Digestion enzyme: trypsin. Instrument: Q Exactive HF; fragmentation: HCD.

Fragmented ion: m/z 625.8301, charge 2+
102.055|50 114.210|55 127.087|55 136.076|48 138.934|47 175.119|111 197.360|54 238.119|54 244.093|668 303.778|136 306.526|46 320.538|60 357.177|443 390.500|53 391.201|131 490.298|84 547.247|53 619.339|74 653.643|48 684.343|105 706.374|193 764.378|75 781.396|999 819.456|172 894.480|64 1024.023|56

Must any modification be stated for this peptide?
No, none to report.

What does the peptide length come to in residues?
11 residues.

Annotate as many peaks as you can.
175.119 y1
244.093 b2
357.177 b3
391.201 y7^2+
684.343 y6
781.396 y7
894.480 y8

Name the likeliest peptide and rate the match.
1) DQLLPPSPNNR [0.99]

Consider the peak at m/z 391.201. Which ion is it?
The identity of the m/z 391.201 peak is y7^2+: the last 7 residues (PPSPNNR), charge 2+.